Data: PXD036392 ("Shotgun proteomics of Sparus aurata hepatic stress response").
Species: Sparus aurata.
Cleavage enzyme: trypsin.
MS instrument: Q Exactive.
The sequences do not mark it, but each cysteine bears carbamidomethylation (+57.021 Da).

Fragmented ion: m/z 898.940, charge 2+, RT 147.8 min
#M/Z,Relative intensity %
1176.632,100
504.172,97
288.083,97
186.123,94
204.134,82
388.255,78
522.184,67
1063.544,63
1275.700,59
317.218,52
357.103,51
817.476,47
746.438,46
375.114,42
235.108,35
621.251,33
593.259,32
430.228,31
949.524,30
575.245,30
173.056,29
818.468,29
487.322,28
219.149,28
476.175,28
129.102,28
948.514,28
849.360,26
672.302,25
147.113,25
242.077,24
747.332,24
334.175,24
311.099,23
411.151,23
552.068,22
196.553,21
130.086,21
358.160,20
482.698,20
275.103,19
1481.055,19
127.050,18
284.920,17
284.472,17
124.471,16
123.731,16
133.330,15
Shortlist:
  DGDSFVLDMATSAVALGK | 99%
Chemical formula: C77H125N19O28S; Intensity explained: 73%; Cleavages seen: 14 of 17; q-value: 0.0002; Taxon: Sparus aurata; Neutral mass: 1795.865 Da
Annotated peaks:
- 147.113: y1
- 204.134: y2
- 317.218: y3
- 388.255: y4
- 487.322: y5
- 746.438: y8
- 817.476: y9
- 948.514: y10
- 1063.544: y11
- 1176.632: y12
- 1275.700: y13
- 173.056: b2
- 288.083: b3
- 375.114: b4
- 522.184: b5
- 621.251: b6
- 849.360: b8
- 129.102: y1-H2O
- 130.086: y1-NH3
- 186.123: y2-H2O
- 357.103: b4-H2O
- 504.172: b5-H2O
- 593.259: a6
- 235.108: internal SF
- 334.175: internal SFV
- 949.524: y10 13C